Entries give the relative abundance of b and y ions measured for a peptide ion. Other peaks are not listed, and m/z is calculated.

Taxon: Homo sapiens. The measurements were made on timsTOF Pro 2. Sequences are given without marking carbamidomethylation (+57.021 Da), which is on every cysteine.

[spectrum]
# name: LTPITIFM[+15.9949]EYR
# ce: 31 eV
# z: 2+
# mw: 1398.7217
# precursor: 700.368
# mz | INTENSITY | ion
312.192 | 22 | b3+
425.276 | 37 | b4+
467.225 | 29 | y3+
614.260 | 36 | y4+
639.408 | 7 | b6+
761.329 | 65 | y5+
874.413 | 44 | y6+
933.511 | 18 | b8+
975.460 | 100 | y7+
1088.545 | 19 | y8+
1185.597 | 27 | y9+

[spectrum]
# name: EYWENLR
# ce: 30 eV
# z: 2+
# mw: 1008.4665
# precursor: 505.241
# mz | INTENSITY | ion
402.246 | 33 | y3+
479.193 | 6 | b3+
531.289 | 53 | y4+
717.368 | 100 | y5+
880.431 | 26 | y6+

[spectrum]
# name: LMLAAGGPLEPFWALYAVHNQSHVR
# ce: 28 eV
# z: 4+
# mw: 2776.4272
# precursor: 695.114
# mz | INTENSITY | ion
245.132 | 52 | b2+
411.246 | 51 | y3+
488.757 | 56 | y8++
500.290 | 20 | b5+
524.276 | 73 | y9++
557.312 | 47 | b6+
605.807 | 53 | y10++
614.333 | 67 | b7+
626.337 | 9 | y5+
662.349 | 59 | y11++
697.868 | 33 | y12++
711.386 | 78 | b8+
740.380 | 44 | y6+
790.908 | 100 | y13++
824.470 | 22 | b9+
864.442 | 38 | y14++
877.439 | 41 | y7+
912.968 | 83 | y15++
953.512 | 48 | b10+
977.490 | 45 | y16++
1047.544 | 33 | y9+
1082.558 | 9 | y18++
1111.069 | 48 | y19++
1175.098 | 8 | y21++
1197.634 | 20 | b12+
1210.608 | 47 | y10+

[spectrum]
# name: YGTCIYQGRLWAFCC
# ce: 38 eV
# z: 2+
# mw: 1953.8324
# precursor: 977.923
# mz | INTENSITY | ion
339.079 | 47 | y2+
482.170 | 41 | b4+
486.148 | 36 | y3+
557.185 | 100 | y4+
595.254 | 96 | b5+
743.264 | 43 | y5+
758.318 | 47 | b6+
856.348 | 40 | y6+
886.376 | 45 | b7+
1012.449 | 37 | y7+
1069.471 | 13 | y8+
1099.499 | 40 | b9+
1197.529 | 57 | y9+
1212.583 | 49 | b10+
1360.593 | 31 | y10+
1398.662 | 34 | b11+
1469.699 | 26 | b12+
1616.768 | 34 | b13+

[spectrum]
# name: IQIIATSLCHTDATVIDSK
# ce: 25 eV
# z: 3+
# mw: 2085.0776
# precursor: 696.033
# mz | INTENSITY | ion
242.150 | 30 | b2+
355.234 | 73 | b3+
462.256 | 21 | y4+
468.318 | 35 | b4+
539.355 | 35 | b5+
561.324 | 38 | y5+
623.790 | 45 | y11++
640.403 | 27 | b6+
712.864 | 22 | b13++
723.848 | 22 | y13++
727.435 | 19 | b7+
763.388 | 33 | b14++
774.372 | 44 | y14++
809.891 | 77 | y15++
840.519 | 6 | b8+
848.436 | 33 | y8+
866.433 | 68 | y16++
922.975 | 100 | y17++
926.977 | 26 | b17++
987.004 | 35 | y18++
1086.543 | 19 | y10+